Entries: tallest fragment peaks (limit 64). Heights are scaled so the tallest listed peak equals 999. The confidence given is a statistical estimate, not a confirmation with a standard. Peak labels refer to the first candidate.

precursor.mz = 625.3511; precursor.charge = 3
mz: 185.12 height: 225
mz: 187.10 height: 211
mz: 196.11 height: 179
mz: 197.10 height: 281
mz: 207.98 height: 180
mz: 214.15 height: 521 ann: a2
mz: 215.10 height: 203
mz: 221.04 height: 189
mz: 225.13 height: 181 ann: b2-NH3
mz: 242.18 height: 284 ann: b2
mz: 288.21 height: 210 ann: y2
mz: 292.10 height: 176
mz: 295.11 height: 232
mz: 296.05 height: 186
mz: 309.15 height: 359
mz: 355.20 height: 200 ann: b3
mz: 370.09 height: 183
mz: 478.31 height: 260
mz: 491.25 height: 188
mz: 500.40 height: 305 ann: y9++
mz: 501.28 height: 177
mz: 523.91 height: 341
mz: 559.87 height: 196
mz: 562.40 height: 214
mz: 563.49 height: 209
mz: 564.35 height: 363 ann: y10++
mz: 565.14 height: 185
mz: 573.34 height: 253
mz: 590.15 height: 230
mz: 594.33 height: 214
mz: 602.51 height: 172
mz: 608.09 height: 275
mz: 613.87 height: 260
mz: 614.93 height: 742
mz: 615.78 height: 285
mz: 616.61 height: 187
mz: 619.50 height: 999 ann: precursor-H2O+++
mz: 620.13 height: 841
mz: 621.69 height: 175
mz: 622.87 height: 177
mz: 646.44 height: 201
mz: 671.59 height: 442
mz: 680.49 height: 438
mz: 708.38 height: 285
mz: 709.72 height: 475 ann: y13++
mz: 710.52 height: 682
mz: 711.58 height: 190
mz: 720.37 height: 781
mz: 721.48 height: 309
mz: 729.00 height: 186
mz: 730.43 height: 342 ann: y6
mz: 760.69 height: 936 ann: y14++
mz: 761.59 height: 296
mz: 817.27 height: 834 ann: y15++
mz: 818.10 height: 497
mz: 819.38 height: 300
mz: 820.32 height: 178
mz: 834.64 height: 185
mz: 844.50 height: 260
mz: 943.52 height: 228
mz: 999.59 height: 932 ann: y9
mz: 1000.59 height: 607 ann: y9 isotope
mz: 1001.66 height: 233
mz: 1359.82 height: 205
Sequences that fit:
1. QILTGAYKPGDSLIELR - almost certain
Elemental formula: C84H140N22O26; Explained intensity: 34%; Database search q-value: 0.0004; From protein: Transcriptional regulator, GntR family (Ccel_2175, B8I484); Residues: 27-43; Precursor neutral mass: 1873.031 Da; Order not shown by the fragments: Q1-I2, G5-Y7, P9-D11, S12-E15, L16-R17

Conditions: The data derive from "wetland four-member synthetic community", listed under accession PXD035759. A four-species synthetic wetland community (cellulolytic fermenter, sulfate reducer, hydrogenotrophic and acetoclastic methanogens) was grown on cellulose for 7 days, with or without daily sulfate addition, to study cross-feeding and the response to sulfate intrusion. Sample conditions: organism: Ruminiclostridium cellulolyticum + Desulfovibrio vulgaris + Methanospirillum hungatei + Methanosaeta concilii; strain: H10 + Hildenborough + JF-1 + GP6; material: cells (quad-culture cell pellet); medium: modified VM medium with 10 g/L cellulose. The peptides come from proteins digested with trypsin. The fragmentation method was HCD, and the measurements were made on LTQ Orbitrap Elite. Low-resolution MS/MS; allow 0.5 m/z on fragment masses.